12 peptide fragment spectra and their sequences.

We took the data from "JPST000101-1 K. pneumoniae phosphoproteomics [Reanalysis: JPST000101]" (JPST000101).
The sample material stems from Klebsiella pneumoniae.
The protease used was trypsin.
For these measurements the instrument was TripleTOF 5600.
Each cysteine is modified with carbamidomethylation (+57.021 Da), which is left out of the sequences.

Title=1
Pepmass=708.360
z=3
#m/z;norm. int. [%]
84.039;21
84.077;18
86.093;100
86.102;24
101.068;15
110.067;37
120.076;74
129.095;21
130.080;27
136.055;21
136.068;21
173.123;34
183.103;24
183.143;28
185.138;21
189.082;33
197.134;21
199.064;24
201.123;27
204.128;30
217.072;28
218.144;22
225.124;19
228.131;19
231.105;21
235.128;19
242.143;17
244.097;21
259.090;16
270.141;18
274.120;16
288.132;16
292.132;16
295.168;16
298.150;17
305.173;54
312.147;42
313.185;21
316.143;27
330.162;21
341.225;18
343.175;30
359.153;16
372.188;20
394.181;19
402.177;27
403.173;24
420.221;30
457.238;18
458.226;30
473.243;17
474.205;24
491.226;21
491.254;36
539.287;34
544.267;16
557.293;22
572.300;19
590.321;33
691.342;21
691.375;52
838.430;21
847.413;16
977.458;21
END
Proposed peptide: DTLQVLSDLNDAFTVADTGK
Reliability: 90%
Next best: none found
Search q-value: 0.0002
Labelled peaks:
491.25  y5
590.32  y6
691.38  y7
838.43  y8
330.16  b3
458.23  b4
557.29  b5
473.24  y5-H2O
572.30  y6-H2O
539.29  b5-H2O

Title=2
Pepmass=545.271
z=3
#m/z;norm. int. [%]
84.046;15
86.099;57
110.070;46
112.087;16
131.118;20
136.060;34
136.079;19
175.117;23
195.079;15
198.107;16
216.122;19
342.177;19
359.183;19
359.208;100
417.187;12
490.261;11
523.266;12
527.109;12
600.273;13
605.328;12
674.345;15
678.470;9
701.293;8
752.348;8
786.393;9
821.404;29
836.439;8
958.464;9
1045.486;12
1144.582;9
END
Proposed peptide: LQTM(+15.99)VSHFSIDPSR
Reliability: 99%
Next best: none found
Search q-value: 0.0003
Labelled peaks:
175.12  y1
359.21  y3
674.35  y6
821.40  y7
958.46  y8
1045.49  y9
523.27  y9++
1144.58  y10
342.18  y3-NH3
752.35  y13-NH3++
86.10  L/I immonium
110.07  H immonium
112.09  R-NH3 immonium

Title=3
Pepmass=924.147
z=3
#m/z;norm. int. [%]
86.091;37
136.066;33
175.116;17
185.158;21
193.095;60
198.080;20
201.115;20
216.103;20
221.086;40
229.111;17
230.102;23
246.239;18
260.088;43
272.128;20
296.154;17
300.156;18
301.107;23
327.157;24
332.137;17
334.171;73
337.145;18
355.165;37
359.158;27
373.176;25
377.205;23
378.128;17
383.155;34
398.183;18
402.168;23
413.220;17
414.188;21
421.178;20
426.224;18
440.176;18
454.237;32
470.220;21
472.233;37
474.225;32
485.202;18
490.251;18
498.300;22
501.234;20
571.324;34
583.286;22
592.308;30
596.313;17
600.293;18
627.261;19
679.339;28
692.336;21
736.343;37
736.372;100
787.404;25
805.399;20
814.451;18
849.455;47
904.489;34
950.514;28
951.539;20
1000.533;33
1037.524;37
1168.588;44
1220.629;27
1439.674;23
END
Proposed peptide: GYLVSGDLVVVTQGDVMSTIGSTNTTR
Reliability: 90%
Next best: none found
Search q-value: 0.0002
Labelled peaks:
175.12  y1
592.31  y5
679.34  y6
736.37  y7
849.46  y8
1037.52  y10
1439.67  y14
334.17  b3
692.34  b7
805.40  b8
904.49  b9
474.23  y4-NH3
787.40  b8-H2O
193.10  a2
260.09  internal SGD
359.16  internal VSGD
373.18  internal SGDL

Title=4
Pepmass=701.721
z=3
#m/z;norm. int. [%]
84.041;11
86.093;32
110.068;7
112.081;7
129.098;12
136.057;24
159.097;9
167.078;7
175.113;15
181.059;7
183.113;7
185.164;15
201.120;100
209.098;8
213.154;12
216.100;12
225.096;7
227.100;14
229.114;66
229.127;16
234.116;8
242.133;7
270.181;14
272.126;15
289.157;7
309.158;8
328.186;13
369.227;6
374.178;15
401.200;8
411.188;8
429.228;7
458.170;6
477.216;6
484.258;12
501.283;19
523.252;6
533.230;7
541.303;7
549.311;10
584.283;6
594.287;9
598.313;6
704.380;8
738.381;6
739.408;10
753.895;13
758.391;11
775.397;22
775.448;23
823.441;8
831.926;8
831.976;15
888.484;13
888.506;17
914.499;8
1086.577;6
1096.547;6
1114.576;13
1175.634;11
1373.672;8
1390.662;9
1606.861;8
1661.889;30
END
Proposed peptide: DLVLGVVSQNFRPEFINR
Reliability: 90%
Next best: none found
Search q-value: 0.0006
Labelled peaks:
289.16  y2
549.31  y4
775.40  y6
753.90  y12++
831.93  y14++
888.48  y15++
229.11  b2
328.19  b3
758.39  y6-NH3
914.50  y7-NH3
1390.66  y11-NH3
823.44  y14-NH3++
704.38  b13-H2O++
201.12  a2
86.09  L/I immonium

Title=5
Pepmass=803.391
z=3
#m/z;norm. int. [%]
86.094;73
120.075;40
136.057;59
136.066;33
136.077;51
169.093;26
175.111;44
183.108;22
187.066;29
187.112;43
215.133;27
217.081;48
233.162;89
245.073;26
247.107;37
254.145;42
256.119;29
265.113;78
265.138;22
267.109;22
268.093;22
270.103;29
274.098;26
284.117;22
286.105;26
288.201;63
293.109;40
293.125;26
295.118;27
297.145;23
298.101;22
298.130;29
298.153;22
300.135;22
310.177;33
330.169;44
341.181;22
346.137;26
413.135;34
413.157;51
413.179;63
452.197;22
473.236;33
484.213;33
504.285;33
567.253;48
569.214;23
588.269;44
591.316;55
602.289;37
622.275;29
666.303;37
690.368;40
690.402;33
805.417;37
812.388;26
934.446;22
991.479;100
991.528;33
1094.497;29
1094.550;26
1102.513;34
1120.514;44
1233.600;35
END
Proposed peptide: FISTDGNLEVVLEGEDVSSEIR
Reliability: 90%
Next best: none found
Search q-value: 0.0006
Labelled peaks:
288.20  y2
504.29  y4
591.32  y5
690.37  y6
805.42  y7
934.45  y8
991.48  y9
1120.51  y10
1233.60  y11
1102.51  y10-H2O
233.16  a2
330.17  internal SEI
86.09  L/I immonium

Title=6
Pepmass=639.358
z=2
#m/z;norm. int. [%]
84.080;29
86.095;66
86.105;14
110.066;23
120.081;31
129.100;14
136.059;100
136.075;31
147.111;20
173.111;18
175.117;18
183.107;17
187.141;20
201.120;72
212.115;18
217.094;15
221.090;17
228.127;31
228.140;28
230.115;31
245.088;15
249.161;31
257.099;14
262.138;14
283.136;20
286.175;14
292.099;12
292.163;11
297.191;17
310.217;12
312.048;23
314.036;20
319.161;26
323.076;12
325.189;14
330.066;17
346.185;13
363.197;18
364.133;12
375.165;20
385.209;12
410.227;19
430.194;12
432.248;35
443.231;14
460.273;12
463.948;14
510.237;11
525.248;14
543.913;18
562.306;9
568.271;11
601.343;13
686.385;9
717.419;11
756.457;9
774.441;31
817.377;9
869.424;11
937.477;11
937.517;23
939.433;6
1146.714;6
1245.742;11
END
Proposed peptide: GGILYGATILGDK
Reliability: 99%
Next best: none found
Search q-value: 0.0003
Labelled peaks:
147.11  y1
262.14  y2
319.16  y3
432.25  y4
717.42  y7
774.44  y8
937.52  y9
228.14  b3
230.12  internal GAT
86.10  L/I immonium
136.08  Y immonium

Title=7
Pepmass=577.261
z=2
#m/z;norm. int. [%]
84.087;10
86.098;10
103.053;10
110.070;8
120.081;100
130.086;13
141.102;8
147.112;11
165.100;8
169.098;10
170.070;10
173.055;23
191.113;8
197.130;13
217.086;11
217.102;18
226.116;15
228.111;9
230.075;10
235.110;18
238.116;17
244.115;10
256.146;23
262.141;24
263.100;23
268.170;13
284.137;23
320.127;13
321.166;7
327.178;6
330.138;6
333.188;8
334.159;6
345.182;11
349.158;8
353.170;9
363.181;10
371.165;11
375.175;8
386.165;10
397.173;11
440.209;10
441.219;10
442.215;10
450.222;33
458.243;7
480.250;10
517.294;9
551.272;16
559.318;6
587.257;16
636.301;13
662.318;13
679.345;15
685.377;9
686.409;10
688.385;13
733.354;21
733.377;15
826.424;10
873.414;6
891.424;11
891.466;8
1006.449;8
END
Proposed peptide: FDGTPWSTDK
Reliability: 99%
Next best: none found
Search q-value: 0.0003
Labelled peaks:
147.11  y1
262.14  y2
450.22  y4
636.30  y5
733.35  y6
891.42  y8
1006.45  y9
263.10  b2
320.13  b3
130.09  y1-NH3
345.18  y3-H2O
873.41  y8-H2O
235.11  a2
120.08  F immonium

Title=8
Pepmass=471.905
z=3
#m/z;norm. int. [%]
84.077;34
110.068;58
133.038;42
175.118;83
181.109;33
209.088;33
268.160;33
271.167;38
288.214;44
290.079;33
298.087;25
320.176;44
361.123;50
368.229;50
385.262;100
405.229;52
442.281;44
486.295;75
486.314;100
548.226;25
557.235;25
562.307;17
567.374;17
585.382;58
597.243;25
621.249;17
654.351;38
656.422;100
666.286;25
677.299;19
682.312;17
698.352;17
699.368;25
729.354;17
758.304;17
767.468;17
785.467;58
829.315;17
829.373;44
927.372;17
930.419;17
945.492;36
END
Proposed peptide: M(+15.99)LAHCEAVTPIR
Reliability: 99%
Next best: none found
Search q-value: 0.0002
Labelled peaks:
175.12  y1
385.26  y3
486.30  y4
585.38  y5
656.42  y6
785.47  y7
945.49  y8
758.30  b6
368.23  y3-NH3
567.37  y5-H2O
405.23  b4-CH4SO
361.12  internal CEA

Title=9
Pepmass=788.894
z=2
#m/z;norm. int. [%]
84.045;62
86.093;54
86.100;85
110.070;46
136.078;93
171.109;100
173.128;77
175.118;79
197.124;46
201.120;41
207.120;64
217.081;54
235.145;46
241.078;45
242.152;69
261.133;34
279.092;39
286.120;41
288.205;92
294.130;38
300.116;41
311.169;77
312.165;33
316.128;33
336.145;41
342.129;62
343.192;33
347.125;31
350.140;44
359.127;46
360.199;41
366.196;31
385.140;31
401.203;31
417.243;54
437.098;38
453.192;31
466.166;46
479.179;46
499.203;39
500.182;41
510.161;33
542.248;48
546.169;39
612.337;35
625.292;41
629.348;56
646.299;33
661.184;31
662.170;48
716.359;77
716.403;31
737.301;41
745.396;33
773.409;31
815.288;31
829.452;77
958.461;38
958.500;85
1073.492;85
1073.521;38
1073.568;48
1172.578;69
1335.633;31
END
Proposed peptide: GLAYVDELSPDEIR
Reliability: 99%
Next best: none found
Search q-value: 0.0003
Labelled peaks:
175.12  y1
288.21  y2
417.24  y3
716.36  y6
829.45  y7
958.50  y8
1073.52  y9
1172.58  y10
1335.63  y11
242.15  b3
342.13  internal PDE
84.05  E-H2O immonium
136.08  Y immonium

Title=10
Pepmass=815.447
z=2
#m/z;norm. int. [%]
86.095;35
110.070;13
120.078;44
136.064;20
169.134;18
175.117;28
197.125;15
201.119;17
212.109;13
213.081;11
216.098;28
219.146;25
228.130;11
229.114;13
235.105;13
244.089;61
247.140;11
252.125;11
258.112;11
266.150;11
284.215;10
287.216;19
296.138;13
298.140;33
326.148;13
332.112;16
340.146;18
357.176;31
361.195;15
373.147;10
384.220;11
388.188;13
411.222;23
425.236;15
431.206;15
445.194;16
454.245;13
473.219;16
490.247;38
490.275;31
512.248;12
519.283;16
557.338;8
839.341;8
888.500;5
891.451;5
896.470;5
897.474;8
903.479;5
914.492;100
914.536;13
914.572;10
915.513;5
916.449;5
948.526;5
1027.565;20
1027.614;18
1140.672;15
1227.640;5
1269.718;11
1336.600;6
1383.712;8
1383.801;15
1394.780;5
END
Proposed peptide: FVNELLPVIDSLDR
Reliability: 99%
Next best: none found
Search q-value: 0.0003
Labelled peaks:
175.12  y1
490.25  y4
914.49  y8
1027.57  y9
1140.67  y10
1269.72  y11
1383.71  y12
247.14  b2
1227.64  b11
896.47  y8-H2O
897.47  y8-NH3
219.15  a2
425.24  internal PVID
86.10  L/I immonium
120.08  F immonium

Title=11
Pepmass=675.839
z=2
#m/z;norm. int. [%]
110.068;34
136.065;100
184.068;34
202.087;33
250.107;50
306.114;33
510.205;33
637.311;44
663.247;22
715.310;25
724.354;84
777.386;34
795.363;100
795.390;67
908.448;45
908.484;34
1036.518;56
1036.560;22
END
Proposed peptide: NSLQLASANNYR
Reliability: 90%
Next best: none found
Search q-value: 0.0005
Labelled peaks:
637.31  y5
795.36  y7
908.45  y8
1036.52  y9
184.07  b2-H2O

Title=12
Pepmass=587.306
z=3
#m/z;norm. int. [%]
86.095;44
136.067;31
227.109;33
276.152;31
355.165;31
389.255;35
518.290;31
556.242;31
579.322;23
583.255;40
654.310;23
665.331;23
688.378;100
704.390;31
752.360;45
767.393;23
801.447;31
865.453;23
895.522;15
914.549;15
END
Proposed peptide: KIPEQNNALSM(+15.99)ELTR
Reliability: 90%
Next best: none found
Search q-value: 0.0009
Labelled peaks:
389.26  y3
518.29  y4
665.33  y5
752.36  y6
865.45  y7
801.45  y7-CH4SO
579.32  b5-NH3
355.17  internal PEQ
86.10  L/I immonium